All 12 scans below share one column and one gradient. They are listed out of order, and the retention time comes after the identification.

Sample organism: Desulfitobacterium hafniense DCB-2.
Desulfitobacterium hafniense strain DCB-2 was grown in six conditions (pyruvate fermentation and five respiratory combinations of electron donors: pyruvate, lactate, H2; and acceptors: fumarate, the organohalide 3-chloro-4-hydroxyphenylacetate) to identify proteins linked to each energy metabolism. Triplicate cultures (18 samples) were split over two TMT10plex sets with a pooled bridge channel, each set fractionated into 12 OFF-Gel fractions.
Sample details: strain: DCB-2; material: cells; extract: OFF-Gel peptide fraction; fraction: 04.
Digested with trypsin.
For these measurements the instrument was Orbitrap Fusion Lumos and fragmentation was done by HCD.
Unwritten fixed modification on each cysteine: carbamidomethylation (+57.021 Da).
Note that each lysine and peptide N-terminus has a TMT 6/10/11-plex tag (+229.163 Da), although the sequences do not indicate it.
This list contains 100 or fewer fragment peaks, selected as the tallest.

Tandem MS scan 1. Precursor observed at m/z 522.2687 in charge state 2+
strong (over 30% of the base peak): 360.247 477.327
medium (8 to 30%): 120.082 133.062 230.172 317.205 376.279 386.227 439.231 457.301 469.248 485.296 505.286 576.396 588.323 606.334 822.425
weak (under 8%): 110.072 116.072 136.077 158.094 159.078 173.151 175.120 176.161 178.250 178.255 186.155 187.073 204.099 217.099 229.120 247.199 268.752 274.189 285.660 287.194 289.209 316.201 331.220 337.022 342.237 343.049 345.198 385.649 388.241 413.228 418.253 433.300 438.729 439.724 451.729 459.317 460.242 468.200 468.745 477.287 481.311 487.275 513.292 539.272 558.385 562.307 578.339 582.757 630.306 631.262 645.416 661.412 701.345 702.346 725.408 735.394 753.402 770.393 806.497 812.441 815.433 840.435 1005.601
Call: TSSTFSAN
ID confidence: 99%
Lower-ranked matches: n/a
Labelled peaks:
* 133.062 = y1
* 204.099 = y2
* 331.220 = b1
* 418.253 = b2
* 505.286 = b3
* 606.334 = b4
* 753.402 = b5
* 840.435 = b6
* 187.073 = y2-NH3
* 487.275 = b3-H2O
* 588.323 = b4-H2O
* 735.394 = b5-H2O
* 822.425 = b6-H2O
* 477.287 = a3
* 578.339 = a4
* 725.408 = a5
* 812.441 = a6
* 120.082 = imm F
* 230.172 = whole tag
RT (min): 59.5

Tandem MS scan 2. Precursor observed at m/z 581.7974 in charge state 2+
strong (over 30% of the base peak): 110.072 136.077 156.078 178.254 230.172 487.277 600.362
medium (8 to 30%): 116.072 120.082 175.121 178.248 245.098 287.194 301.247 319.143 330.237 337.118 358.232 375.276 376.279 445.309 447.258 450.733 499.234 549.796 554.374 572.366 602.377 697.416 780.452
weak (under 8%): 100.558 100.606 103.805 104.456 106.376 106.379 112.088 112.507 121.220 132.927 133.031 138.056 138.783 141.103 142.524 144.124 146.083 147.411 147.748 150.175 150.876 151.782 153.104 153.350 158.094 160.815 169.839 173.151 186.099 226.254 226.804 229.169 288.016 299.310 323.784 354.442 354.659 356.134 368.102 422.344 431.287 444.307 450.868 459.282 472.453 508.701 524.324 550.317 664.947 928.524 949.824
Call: GAEIPM[Oxidation]YH
ID confidence: 98%
Lower-ranked matches: n/a
Labelled peaks:
* 156.078 = y1
* 319.143 = y2
* 287.194 = b1
* 358.232 = b2
* 487.277 = b3
* 600.362 = b4
* 697.416 = b5
* 499.234 = y4-CH4SO
* 780.452 = b6-CH4SO
* 330.237 = a2
* 459.282 = a3
* 572.366 = a4
* 549.796 = prec-CH4SO++
* 245.098 = internal-PM[Oxidation]
* 110.072 = imm H
* 136.077 = imm Y
* 230.172 = whole tag
RT (min): 66.1

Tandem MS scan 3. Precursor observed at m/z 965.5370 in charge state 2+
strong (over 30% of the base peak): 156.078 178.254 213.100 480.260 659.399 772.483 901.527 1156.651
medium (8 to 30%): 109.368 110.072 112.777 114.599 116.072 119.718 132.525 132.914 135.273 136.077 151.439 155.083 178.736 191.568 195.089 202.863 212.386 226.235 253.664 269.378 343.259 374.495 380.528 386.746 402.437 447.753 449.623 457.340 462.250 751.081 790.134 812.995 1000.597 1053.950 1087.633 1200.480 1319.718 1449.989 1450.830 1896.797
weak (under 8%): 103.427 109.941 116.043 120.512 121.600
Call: LTNTIEVSSYIPGIGH
ID confidence: 99%
Lower-ranked matches: n/a
Labelled peaks:
* 156.078 = y1
* 213.100 = y2
* 480.260 = y5
* 343.259 = b1
* 659.399 = b4
* 772.483 = b5
* 901.527 = b6
* 1000.597 = b7
* 1087.633 = b8
* 195.089 = y2-H2O
* 1156.651 = b9-H2O
* 1319.718 = b10-H2O
* 155.083 = internal-PG
* 110.072 = imm H
* 136.077 = imm Y
RT (min): 109.1

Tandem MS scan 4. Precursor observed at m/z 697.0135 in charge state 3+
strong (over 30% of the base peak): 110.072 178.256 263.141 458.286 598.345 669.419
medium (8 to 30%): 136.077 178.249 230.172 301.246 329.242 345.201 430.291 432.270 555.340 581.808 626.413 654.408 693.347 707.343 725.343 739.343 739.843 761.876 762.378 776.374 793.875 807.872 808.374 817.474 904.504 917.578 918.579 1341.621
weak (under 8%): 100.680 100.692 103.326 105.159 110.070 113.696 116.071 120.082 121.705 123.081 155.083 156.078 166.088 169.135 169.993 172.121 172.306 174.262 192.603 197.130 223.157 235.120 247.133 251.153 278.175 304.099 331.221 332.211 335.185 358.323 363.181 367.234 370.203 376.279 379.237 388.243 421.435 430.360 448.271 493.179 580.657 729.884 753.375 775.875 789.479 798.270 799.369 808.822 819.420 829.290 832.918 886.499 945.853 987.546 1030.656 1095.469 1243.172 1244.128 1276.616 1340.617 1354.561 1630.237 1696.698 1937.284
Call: DIPVYSM[Oxidation]CEHHLVPF
ID confidence: 98%
Lower-ranked matches: n/a
Labelled peaks:
* 166.088 = y1
* 263.141 = y2
* 345.201 = b1
* 458.286 = b2
* 555.340 = b3
* 654.408 = b4
* 817.474 = b5
* 904.504 = b6
* 1340.617 = b9
* 739.343 = b10++
* 807.872 = b11++
* 886.499 = b6-H2O
* 987.546 = b7-CH4SO
* 1276.616 = b9-CH4SO
* 430.291 = a2
* 626.413 = a4
* 789.479 = a5
* 169.135 = internal-PV-CO
* 197.130 = internal-PV
* 223.157 = internal-HL-CO
* 251.153 = internal-HL
* 110.072 = imm H
* 120.082 = imm F
* 136.077 = imm Y
* 230.172 = whole tag
* 739.843 = b10++ M+1
* 808.374 = b11++ M+1
* 1341.621 = b9 M+1
RT (min): 94.5

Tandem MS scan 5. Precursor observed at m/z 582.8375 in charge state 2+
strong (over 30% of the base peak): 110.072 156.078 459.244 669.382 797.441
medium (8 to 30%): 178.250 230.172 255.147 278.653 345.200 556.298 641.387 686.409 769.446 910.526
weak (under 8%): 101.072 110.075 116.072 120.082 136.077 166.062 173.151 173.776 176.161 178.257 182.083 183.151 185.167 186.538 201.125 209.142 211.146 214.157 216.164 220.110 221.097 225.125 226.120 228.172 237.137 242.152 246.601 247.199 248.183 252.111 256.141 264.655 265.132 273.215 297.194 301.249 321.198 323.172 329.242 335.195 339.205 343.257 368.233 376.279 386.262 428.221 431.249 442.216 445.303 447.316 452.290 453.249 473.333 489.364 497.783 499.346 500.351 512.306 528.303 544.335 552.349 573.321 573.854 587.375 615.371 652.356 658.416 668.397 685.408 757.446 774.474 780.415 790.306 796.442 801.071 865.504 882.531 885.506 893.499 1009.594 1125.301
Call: DNPLQIVH
ID confidence: 99%
Lower-ranked matches: n/a
Labelled peaks:
* 156.078 = y1
* 255.147 = y2
* 368.233 = y3
* 345.200 = b1
* 459.244 = b2
* 556.298 = b3
* 669.382 = b4
* 797.441 = b5
* 910.526 = b6
* 1009.594 = b7
* 237.137 = y2-H2O
* 442.216 = b2-NH3
* 652.356 = b4-NH3
* 780.415 = b5-NH3
* 893.499 = b6-NH3
* 431.249 = a2
* 528.303 = a3
* 641.387 = a4
* 769.446 = a5
* 882.531 = a6
* 183.151 = internal-PL-CO
* 211.146 = internal-PL
* 214.157 = internal-LQ-CO
* 242.152 = internal-LQ
* 339.205 = internal-PLQ
* 452.290 = internal-PLQI
* 453.249 = internal-NPLQ
* 101.072 = imm Q
* 110.072 = imm H
* 230.172 = whole tag
RT (min): 81.6

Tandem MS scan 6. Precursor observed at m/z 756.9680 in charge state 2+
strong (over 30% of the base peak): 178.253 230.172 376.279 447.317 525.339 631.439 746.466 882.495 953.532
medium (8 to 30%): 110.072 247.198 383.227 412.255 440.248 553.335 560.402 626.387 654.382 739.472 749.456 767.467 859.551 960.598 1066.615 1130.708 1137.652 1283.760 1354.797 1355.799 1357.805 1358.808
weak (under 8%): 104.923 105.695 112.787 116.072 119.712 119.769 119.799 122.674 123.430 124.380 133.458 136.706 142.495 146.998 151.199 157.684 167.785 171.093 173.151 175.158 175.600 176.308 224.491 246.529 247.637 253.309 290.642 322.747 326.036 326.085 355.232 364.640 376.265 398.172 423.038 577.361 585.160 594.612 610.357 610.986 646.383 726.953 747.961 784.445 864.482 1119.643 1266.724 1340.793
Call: H[Oxidation]GLTIDALAK
ID confidence: 90%
Lower-ranked matches: n/a
Labelled peaks:
* 376.279 = y1
* 447.317 = y2
* 560.402 = y3
* 631.439 = y4
* 746.466 = y5
* 859.551 = y6
* 960.598 = y7
* 1130.708 = y9
* 383.227 = b1
* 440.248 = b2
* 553.335 = b3
* 654.382 = b4
* 767.467 = b5
* 882.495 = b6
* 953.532 = b7
* 1066.615 = b8
* 1137.652 = b9
* 749.456 = b5-H2O
* 864.482 = b6-H2O
* 1119.643 = b9-H2O
* 355.232 = a1
* 412.255 = a2
* 525.339 = a3
* 626.387 = a4
* 739.472 = a5
* 747.961 = prec-H2O++
* 110.072 = imm H
* 230.172 = whole tag
RT (min): 91.8

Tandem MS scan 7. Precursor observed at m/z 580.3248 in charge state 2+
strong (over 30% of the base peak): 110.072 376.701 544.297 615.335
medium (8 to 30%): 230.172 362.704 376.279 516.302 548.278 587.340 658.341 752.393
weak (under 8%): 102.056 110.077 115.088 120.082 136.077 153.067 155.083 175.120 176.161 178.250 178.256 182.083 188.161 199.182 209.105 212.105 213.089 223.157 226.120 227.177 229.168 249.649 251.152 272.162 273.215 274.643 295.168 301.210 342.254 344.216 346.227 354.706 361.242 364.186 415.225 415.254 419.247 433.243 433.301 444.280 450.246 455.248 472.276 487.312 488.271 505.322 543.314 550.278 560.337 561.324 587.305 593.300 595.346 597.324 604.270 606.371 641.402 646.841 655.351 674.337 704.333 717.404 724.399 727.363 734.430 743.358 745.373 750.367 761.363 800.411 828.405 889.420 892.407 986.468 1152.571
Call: ANEAHLLY
ID confidence: 98%
Lower-ranked matches: n/a
Labelled peaks:
* 182.083 = y1
* 295.168 = y2
* 301.210 = b1
* 415.254 = b2
* 544.297 = b3
* 615.335 = b4
* 752.393 = b5
* 376.701 = b5++
* 433.243 = b6++
* 597.324 = b4-H2O
* 273.215 = a1
* 516.302 = a3
* 587.340 = a4
* 724.399 = a5
* 199.182 = internal-LL-CO
* 209.105 = internal-AH
* 223.157 = internal-HL-CO
* 227.177 = internal-LL
* 251.152 = internal-HL
* 102.056 = imm E
* 110.072 = imm H
* 136.077 = imm Y
* 230.172 = whole tag
RT (min): 76.1

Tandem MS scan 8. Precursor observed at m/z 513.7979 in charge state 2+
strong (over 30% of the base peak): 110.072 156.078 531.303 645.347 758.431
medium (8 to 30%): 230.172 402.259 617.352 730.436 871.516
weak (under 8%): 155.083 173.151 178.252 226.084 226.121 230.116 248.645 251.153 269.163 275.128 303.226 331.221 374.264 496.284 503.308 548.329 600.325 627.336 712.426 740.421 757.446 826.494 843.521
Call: TAENLLH
ID confidence: 99%
Lower-ranked matches: n/a
Labelled peaks:
* 156.078 = y1
* 269.163 = y2
* 331.221 = b1
* 402.259 = b2
* 531.303 = b3
* 645.347 = b4
* 758.431 = b5
* 871.516 = b6
* 251.153 = y2-H2O
* 627.336 = b4-H2O
* 740.421 = b5-H2O
* 303.226 = a1
* 374.264 = a2
* 503.308 = a3
* 617.352 = a4
* 730.436 = a5
* 843.521 = a6
* 110.072 = imm H
* 230.172 = whole tag
RT (min): 67.7

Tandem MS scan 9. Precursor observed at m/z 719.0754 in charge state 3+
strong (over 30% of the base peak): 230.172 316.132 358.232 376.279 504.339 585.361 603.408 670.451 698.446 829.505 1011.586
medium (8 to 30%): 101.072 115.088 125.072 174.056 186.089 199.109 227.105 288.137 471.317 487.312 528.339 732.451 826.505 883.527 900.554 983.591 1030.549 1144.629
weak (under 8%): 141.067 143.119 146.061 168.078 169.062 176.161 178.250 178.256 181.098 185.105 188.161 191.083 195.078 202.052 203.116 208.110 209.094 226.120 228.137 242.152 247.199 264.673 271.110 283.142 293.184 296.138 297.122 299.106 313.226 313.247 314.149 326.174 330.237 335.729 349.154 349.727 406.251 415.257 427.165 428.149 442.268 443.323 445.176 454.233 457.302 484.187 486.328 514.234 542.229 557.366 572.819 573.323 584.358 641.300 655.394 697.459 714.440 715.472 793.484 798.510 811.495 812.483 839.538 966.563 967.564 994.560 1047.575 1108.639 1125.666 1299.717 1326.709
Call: QLGGIQGQPW[Dioxidation]PEVQK
ID confidence: 90%
Lower-ranked matches: n/a
Labelled peaks:
* 376.279 = y1
* 504.339 = y2
* 603.408 = y3
* 732.451 = y4
* 829.505 = y5
* 415.257 = y5++
* 1047.575 = y6
* 1144.629 = y7
* 572.819 = y7++
* 358.232 = b1
* 471.317 = b2
* 528.339 = b3
* 585.361 = b4
* 698.446 = b5
* 826.505 = b6
* 883.527 = b7
* 1011.586 = b8
* 1108.639 = b9
* 1326.709 = b10
* 486.328 = y2-H2O
* 487.312 = y2-NH3
* 714.440 = y4-H2O
* 811.495 = y5-H2O
* 812.483 = y5-NH3
* 406.251 = y5-H2O++
* 1030.549 = y6-NH3
* 994.560 = b8-NH3
* 330.237 = a1
* 443.323 = a2
* 557.366 = a4
* 670.451 = a5
* 798.510 = a6
* 983.591 = a8
* 186.089 = internal-QG
* 199.109 = internal-PE-CO
* 209.094 = internal-PE-H2O
* 226.120 = internal-QP
* 227.105 = internal-PE
* 228.137 = internal-VQ
* 242.152 = internal-IQ
* 283.142 = internal-GQP
* 288.137 = internal-PW[Dioxidation]-CO
* 314.149 = internal-QGQ
* 316.132 = internal-PW[Dioxidation]
* 326.174 = internal-PEV
* 427.165 = internal-W[Dioxidation]PE-H2O
* 445.176 = internal-W[Dioxidation]PE
* 454.233 = internal-PEVQ
* 542.229 = internal-PW[Dioxidation]PE
* 641.300 = internal-PW[Dioxidation]PEV
* 101.072 = imm Q
* 230.172 = whole tag
* 573.323 = y7++ M+1
RT (min): 86.9

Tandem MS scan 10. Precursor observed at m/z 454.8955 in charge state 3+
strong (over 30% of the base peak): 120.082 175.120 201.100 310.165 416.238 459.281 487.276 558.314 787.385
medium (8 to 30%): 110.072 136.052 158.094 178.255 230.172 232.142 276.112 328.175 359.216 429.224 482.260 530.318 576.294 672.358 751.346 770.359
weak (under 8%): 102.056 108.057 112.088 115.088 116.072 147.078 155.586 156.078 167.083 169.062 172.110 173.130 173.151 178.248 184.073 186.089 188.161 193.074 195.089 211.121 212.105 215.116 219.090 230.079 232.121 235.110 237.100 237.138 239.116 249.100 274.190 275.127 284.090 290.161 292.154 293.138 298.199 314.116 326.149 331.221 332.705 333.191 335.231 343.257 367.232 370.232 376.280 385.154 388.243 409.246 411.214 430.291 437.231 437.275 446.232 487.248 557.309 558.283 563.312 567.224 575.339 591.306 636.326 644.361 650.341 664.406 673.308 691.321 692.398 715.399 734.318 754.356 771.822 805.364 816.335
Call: EGAANDFTH[Oxidation]R
ID confidence: 90%
Lower-ranked matches: n/a
Labelled peaks:
* 175.120 = y1
* 328.175 = y2
* 429.224 = y3
* 215.116 = y3++
* 576.294 = y4
* 691.321 = y5
* 805.364 = y6
* 359.216 = b1
* 416.238 = b2
* 487.276 = b3
* 558.314 = b4
* 672.358 = b5
* 787.385 = b6
* 158.094 = y1-NH3
* 310.165 = y2-H2O
* 156.078 = y2-NH3++
* 411.214 = y3-H2O
* 558.283 = y4-H2O
* 673.308 = y5-H2O
* 770.359 = b6-NH3
* 331.221 = a1
* 388.243 = a2
* 459.281 = a3
* 530.318 = a4
* 644.361 = a5
* 186.089 = internal-AN
* 230.079 = internal-ND
* 102.056 = imm E
* 110.072 = imm H
* 112.088 = imm R-NH3
* 120.082 = imm F
* 230.172 = whole tag
RT (min): 49.9

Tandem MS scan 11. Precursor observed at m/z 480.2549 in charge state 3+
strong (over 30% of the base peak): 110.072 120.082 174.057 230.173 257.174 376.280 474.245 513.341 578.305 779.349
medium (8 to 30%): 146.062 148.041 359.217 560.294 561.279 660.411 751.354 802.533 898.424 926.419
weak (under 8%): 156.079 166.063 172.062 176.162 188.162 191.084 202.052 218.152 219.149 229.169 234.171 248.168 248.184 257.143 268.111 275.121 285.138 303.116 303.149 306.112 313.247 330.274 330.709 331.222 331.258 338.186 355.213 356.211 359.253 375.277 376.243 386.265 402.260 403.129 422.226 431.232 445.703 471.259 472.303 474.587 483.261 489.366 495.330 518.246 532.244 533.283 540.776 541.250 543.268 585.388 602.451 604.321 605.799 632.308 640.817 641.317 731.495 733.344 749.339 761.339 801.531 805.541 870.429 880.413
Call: EDSW[Dioxidation]FHK
ID confidence: 90%
Lower-ranked matches: n/a
Labelled peaks:
* 376.280 = y1
* 513.341 = y2
* 257.174 = y2++
* 660.411 = y3
* 330.709 = y3++
* 483.261 = y5++
* 540.776 = y6++
* 359.217 = b1
* 474.245 = b2
* 561.279 = b3
* 779.349 = b4
* 926.419 = b5
* 532.244 = b6++
* 359.253 = y1-NH3
* 495.330 = y2-H2O
* 431.232 = y4-NH3++
* 543.268 = b3-H2O
* 761.339 = b4-H2O
* 331.222 = a1
* 533.283 = a3
* 751.354 = a4
* 898.424 = a5
* 257.143 = internal-FH-CO
* 285.138 = internal-FH
* 306.112 = internal-SW[Dioxidation]
* 110.072 = imm H
* 120.082 = imm F
* 230.173 = whole tag
RT (min): 71.6

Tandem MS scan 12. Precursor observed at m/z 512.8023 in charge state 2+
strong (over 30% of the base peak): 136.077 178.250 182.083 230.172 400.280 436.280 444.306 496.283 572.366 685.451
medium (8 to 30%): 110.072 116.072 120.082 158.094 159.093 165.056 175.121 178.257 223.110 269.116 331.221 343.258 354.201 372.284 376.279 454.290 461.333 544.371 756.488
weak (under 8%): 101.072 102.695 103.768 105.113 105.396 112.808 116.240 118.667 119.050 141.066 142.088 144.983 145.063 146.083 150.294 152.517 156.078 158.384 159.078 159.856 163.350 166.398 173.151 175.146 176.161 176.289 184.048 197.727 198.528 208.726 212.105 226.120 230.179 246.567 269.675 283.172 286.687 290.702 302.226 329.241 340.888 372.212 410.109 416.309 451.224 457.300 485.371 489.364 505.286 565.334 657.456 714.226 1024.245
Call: TLQLASY
ID confidence: 98%
Lower-ranked matches: n/a
Labelled peaks:
* 182.083 = y1
* 269.116 = y2
* 331.221 = b1
* 444.306 = b2
* 572.366 = b3
* 685.451 = b4
* 756.488 = b5
* 416.309 = a2
* 544.371 = a3
* 657.456 = a4
* 101.072 = imm Q
* 136.077 = imm Y
* 230.172 = whole tag
RT (min): 92.0